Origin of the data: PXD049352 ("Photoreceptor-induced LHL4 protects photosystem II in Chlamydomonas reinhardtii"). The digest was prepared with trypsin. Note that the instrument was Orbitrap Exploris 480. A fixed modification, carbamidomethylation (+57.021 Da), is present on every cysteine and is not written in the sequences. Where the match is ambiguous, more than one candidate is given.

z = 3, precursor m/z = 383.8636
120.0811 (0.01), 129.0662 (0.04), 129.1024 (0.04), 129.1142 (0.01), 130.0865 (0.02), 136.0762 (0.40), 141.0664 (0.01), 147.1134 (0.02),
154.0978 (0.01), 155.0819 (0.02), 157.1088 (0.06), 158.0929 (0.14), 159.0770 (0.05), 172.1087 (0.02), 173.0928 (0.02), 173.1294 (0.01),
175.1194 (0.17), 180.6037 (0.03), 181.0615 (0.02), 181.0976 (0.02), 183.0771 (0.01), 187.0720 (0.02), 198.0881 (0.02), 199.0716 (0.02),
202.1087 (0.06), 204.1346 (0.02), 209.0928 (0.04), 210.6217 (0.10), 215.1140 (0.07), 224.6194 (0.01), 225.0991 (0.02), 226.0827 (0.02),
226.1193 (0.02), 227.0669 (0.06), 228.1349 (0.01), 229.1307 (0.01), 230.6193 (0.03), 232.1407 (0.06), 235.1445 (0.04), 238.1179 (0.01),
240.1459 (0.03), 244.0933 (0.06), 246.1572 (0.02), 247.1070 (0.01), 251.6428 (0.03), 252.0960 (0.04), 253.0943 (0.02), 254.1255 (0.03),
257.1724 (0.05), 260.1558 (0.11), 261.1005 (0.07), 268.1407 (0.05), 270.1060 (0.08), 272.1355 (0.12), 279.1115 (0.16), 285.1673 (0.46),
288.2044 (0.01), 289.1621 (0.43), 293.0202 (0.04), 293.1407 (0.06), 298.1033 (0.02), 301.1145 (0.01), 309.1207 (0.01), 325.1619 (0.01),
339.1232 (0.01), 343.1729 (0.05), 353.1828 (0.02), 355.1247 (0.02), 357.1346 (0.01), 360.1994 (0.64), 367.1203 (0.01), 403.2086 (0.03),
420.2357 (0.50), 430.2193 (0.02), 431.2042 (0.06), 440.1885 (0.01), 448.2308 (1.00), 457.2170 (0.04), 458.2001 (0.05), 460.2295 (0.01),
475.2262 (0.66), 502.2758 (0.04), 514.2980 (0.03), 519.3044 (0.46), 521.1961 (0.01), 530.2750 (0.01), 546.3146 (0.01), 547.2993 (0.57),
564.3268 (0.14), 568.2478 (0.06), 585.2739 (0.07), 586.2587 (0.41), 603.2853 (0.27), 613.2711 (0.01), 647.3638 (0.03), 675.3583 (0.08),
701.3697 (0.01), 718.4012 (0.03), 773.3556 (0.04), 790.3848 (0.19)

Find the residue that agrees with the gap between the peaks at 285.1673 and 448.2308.
The match is tyrosine (Y): gap 163.0635, residue mass 163.0633.

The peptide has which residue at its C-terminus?
Arginine, symbol R.

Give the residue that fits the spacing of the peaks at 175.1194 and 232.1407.
The spacing of 57.0213 matches glycine (G), whose residue mass is 57.0215.

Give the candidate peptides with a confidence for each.
RQYVQDAGGR 99%

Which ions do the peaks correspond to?
175.1194 y1, 232.1407 y2, 289.1621 y3, 360.1994 y4, 180.6037 y4++, 475.2262 y5, 238.1179 y5++, 603.2853 y6, 285.1673 b2, 448.2308 b3, 224.6194 b3++, 547.2993 b4, 675.3583 b5, 790.3848 b6, 157.1088 y1-H2O, 158.0929 y1-NH3, 215.1140 y2-NH3, 272.1355 y3-NH3, 343.1729 y4-NH3, 457.2170 y5-H2O, 458.2001 y5-NH3, 585.2739 y6-H2O, 586.2587 y6-NH3, 293.1407 y6-H2O++, 268.1407 b2-NH3, 430.2193 b3-H2O, 431.2042 b3-NH3, 530.2750 b4-NH3, 773.3556 b6-NH3, 129.1142 a1, 257.1724 a2, 420.2357 a3, 519.3044 a4, 647.3638 a5, 129.0662 internal AG, 159.0770 internal DA-CO, 187.0720 internal DA, 228.1349 internal VQ, 244.0933 internal QD, 301.1145 internal DAGG, 136.0762 imm. Y

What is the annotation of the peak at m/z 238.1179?
m/z: 238.1179 | Ion: y5++ | Description: the last 5 residues (DAGGR), charge 2+